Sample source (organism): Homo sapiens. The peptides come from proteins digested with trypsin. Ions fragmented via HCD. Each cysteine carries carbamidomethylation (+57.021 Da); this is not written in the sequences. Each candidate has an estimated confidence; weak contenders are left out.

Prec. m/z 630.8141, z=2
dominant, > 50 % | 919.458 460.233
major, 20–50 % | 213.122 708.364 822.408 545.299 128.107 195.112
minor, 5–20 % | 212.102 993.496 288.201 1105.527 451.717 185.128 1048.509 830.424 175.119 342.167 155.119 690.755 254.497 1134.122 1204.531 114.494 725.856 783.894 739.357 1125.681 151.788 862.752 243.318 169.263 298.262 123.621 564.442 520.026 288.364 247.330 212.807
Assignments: 175.119 y_1+ +R | 288.201 y_2+ +I | 545.299 y_5+ +GAE | 708.364 y_6+ +Y | 822.408 y_7+ +N | 919.458 y_8+ +P | 460.233 y_8++ | 1048.509 y_9+ +E | 1105.527 y_10+ +G | 213.122 b_2+ +[+42.0106]-LG | 342.167 b_3+ +E | 451.717 y_8-NH3++ | 195.112 b_2-H2O+ | 128.107 a_1+ | 185.128 a_2+ | 212.102 internal PN
Interpretation: [+42.0106]-LGEPNYGAEIR
Match confidence: near certain, 99%
Alternative assignments: none
Formula: C55H85N15O19
Share of listed intensity explained: 74%
Backbone bonds with an ion: 8 of 10
Organism: Homo sapiens
Observed mass: 1259.614 Da